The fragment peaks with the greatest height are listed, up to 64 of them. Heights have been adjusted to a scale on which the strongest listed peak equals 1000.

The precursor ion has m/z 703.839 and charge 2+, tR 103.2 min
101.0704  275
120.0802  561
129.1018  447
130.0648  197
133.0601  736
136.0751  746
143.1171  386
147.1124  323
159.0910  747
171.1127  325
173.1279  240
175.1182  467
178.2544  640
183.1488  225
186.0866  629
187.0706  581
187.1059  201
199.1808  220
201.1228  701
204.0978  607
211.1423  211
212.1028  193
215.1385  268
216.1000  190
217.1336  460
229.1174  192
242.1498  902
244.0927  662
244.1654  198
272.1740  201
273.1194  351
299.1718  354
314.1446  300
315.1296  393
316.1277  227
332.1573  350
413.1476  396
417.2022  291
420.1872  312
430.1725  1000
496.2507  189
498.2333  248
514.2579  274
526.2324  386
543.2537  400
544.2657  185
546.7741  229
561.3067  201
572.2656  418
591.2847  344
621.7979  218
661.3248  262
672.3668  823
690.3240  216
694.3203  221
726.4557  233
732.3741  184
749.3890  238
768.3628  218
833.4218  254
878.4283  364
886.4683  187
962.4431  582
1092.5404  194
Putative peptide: QDWIFSGQLQAN (confidence 0.98)
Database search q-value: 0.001; Neutral mass: 1405.663 Da
Peaks accounted for: 133.0601 y1, 204.0978 y2, 332.1573 y3, 244.0927 b2, 430.1725 b3, 543.2537 b4, 690.3240 b5, 962.4431 b8, 186.0866 y2-H2O, 187.0706 y2-NH3, 314.1446 y3-H2O, 315.1296 y3-NH3, 413.1476 b3-NH3, 526.2324 b4-NH3, 101.0704 a1, 216.1000 a2, 273.1194 int. SGQ, 299.1718 int. GQL, 420.1872 int. FSGQ, 120.0802 imm F, 159.0910 imm W

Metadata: Recorded for this sample: organism: Saccharomyces cerevisiae. The protease here was trypsin. MS/MS fragmentation: HCD.